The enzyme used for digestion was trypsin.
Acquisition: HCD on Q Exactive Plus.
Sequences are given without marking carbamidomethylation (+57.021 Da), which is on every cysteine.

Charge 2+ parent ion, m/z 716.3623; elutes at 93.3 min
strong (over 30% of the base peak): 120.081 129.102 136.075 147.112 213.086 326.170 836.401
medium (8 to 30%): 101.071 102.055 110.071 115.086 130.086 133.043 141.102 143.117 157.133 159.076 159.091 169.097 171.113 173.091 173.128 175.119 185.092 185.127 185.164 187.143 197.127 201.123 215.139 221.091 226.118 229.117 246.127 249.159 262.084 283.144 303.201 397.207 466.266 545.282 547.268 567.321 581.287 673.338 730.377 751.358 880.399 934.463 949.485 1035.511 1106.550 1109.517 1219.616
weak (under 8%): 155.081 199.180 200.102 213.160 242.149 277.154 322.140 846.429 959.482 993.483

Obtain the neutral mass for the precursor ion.
It is 1430.710 Da, since (m/z − 1.00728) × 2 gives that value.

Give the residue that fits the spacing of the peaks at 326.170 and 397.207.
A gap of 71.037 fits alanine (A), residue mass 71.037.

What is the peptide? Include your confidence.
PDLATGFYTYGVK
Assignment confidence: 99%

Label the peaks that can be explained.
136.075  imm(Y)
213.086  b2
129.102  y1-H2O
120.081  imm(F)
326.170  b3
147.112  y1
185.092  a2
1035.511  y9
934.463  y8
201.123  internal DL-CO
130.086  y1-NH3
1106.550  y10
221.091  internal YG
159.076  internal TG
185.127  internal LA
157.133  internal LA-CO
466.266  y4
730.377  y6
229.117  internal DL
397.207  b4
303.201  y3
173.091  internal AT
155.081  internal AT-H2O
322.140  internal TYG

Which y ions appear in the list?
y1, y3, y4, y6, y8, y9 and y10.